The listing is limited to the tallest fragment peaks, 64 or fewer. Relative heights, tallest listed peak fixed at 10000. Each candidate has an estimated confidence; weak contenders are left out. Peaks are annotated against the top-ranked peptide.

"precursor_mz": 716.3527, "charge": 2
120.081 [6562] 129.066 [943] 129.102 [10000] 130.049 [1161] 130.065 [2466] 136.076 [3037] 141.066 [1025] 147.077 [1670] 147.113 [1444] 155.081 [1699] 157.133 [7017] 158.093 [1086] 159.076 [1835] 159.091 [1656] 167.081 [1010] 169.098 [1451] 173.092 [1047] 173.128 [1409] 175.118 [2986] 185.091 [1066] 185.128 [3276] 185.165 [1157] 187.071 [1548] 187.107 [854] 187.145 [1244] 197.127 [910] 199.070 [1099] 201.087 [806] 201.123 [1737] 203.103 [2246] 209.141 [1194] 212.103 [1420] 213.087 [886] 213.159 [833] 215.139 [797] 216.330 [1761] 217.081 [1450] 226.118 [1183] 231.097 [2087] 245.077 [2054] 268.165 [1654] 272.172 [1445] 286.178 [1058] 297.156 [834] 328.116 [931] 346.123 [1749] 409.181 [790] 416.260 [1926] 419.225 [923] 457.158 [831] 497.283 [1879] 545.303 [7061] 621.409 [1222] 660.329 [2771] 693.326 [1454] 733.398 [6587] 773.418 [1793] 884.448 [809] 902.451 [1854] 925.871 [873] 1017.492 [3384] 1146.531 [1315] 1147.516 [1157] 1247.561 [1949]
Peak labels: 129.07 [y1-H2O], 130.05 [y1-NH3], 147.08 [y1], 157.13 [a2], 185.13 [b2], 268.17 [b3-H2O], 286.18 [b3], 328.12 [int. TED-H2O], 346.12 [int. TED], 416.26 [y3], 545.30 [y4], 660.33 [y5], 773.42 [y6], 884.45 [y7-H2O], 902.45 [y7], 1017.49 [y8], 1146.53 [y9], 1247.56 [y10]
Proposed sequence: ALTEDEIDERLQ, probability 0.99
Mods: none
Chemical formula: C59H98N16O25
Calculated mass: 1430.6889 Da
Bond coverage: 9 of 11
Cleavage: one end was not made by the enzyme
Stretches of unproven order: A1-L2, R10-L11

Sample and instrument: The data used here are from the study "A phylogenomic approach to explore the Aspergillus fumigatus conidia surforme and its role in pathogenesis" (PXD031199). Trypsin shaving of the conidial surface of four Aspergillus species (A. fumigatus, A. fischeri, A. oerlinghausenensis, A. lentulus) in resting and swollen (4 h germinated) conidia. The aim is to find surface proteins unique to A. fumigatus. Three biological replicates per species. The sample: material: conidial surface peptides (trypsin shaving); medium: potato dextrose agar. Cleavage enzyme: trypsin. The mass spectrometer was Q Exactive HF.